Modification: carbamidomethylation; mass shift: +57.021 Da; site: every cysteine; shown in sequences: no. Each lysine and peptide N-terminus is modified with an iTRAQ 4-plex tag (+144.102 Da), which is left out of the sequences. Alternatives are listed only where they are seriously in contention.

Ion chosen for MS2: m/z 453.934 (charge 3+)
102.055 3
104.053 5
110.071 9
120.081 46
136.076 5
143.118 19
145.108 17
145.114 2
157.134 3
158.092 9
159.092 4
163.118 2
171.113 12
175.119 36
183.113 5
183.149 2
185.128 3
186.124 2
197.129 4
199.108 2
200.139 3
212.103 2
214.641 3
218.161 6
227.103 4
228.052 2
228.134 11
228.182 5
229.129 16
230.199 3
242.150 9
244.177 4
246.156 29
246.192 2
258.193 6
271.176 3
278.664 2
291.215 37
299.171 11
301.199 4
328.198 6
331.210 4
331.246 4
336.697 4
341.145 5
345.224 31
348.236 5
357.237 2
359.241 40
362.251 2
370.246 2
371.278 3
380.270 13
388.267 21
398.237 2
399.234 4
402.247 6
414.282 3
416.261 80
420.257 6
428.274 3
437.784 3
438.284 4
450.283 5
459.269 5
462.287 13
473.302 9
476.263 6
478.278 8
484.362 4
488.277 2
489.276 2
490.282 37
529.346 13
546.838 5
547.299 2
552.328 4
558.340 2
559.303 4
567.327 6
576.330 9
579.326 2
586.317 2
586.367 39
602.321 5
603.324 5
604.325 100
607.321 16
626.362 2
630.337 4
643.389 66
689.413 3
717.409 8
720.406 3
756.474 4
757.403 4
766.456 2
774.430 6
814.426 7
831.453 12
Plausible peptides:
* TLMNLGGLAVAR [0.99]
Modifications: only the fixed ones | Cleavages seen: 10 of 11 | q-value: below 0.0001 | From protein: Transgelin-2 (Tagln2, Q9WVA4) | Protein positions: 128-139 | Species: Mus musculus | Residues the ladder does not order: V10-A11
Marked peaks:
* 175.119 = y1 +R
* 345.224 = y3 +VA
* 416.261 = y4 +A
* 529.346 = y5 +L
* 586.367 = y6 +G
* 643.389 = y7 +G
* 756.474 = y8 +L
* 246.156 = b1 +T
* 359.241 = b2 +L
* 490.282 = b3 +M
* 604.325 = b4 +N
* 717.409 = b5 +L
* 774.430 = b6 +G
* 831.453 = b7 +G
* 158.092 = y1-NH3
* 229.129 = y2-NH3
* 328.198 = y3-NH3
* 399.234 = y4-NH3
* 626.362 = y7-NH3
* 586.317 = b4-H2O
* 757.403 = b6-NH3
* 814.426 = b7-NH3
* 218.161 = a1
* 331.246 = a2
* 462.287 = a3
* 576.330 = a4
* 689.413 = a5
* 143.118 = internal LG-CO
* 157.134 = internal LA-CO
* 171.113 = internal LG
* 185.128 = internal LA
* 200.139 = internal NL-CO
* 228.134 = internal NL
* 242.150 = internal GLA
* 299.171 = internal GGLA
* 104.053 = M immonium
* 145.108 = cleaved tag

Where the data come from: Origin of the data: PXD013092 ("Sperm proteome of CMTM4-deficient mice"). This one is from Mus musculus. Conditions of this sample: material: sperm; itraq mix: Cmtm4 knockout and wild type. The digest was prepared with trypsin. Data were collected on Q Exactive.